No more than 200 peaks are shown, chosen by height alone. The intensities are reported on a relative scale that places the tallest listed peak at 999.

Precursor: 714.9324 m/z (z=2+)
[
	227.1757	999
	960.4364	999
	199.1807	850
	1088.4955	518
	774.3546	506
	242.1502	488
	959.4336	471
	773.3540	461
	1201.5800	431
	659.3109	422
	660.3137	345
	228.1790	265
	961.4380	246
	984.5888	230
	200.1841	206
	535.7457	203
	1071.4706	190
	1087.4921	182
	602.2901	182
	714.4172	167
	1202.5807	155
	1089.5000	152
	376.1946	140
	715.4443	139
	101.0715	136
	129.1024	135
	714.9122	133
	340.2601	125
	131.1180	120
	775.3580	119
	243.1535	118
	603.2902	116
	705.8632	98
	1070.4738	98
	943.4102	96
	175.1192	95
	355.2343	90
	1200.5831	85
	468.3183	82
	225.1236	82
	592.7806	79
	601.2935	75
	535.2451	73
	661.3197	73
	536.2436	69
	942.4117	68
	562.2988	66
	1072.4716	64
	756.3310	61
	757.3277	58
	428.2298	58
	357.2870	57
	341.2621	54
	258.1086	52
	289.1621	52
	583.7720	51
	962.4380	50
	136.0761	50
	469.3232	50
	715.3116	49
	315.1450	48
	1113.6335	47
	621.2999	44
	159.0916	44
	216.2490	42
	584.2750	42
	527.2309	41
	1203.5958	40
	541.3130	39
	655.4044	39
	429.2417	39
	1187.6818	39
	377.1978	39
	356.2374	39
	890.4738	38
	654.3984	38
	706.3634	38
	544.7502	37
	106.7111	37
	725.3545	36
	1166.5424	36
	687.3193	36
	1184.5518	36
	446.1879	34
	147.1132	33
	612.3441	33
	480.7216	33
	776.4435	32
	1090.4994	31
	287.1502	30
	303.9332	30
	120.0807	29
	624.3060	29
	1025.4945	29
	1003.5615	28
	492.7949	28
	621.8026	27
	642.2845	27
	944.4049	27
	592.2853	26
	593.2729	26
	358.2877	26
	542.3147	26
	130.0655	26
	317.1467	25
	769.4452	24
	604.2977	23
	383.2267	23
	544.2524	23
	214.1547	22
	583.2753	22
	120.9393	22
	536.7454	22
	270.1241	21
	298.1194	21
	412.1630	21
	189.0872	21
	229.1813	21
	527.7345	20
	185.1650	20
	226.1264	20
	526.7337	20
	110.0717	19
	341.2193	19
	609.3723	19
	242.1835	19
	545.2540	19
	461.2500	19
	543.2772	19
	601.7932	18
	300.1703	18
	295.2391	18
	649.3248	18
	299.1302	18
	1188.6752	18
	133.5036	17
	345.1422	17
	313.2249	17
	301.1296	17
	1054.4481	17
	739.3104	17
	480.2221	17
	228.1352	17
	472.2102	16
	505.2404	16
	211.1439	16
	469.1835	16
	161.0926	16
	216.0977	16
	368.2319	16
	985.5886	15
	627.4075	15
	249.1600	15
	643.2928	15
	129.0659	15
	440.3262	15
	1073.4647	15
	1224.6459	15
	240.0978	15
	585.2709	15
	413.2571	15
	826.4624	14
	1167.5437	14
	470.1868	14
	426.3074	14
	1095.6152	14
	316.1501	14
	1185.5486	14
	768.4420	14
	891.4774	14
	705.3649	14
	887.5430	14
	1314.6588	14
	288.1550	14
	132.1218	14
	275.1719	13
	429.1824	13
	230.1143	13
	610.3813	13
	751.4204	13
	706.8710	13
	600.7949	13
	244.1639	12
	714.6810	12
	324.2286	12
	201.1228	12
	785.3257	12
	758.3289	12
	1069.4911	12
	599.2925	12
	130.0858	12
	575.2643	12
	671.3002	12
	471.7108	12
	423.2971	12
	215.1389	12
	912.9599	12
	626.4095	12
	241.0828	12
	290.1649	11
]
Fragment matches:
y1 147.11
y8 890.47
y9 1003.56
y11 1187.68
b2 242.18
b3 313.22
b4 426.31
y1-H2O 129.10
y1-NH3 130.09
imm(F) 120.08
y8 13C 891.48
y11 13C 1188.68
Assignment: LKALINPANVTFK (fairly confident)
Mass error: +0.1 ppm | Share of listed intensity explained: 3% | Backbone bonds with an ion: 5 of 12 | Protein match: Acyl-protein thioesterase 1 (Lypla1, P97823) | Species: Mus musculus
Looks chimeric with: LIIQWNGPESNR, charge 2, m/z 713.87; its peaks: y1 175.12, b2 227.18, y2 289.16, b3 340.26, y3 376.19, b4 468.32, y4 505.24, y5 602.29, b5 654.40, y6 659.31, b6 768.44, y7 773.35, y8 959.43, y9 1087.49, y10 1200.58

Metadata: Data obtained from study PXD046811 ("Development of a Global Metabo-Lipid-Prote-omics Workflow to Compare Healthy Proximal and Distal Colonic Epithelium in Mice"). This one is from Mus musculus. Sample details: genotype: wild type; health: healthy. Protease for the digest: trypsin. These are HCD spectra acquired on Q Exactive HF-X.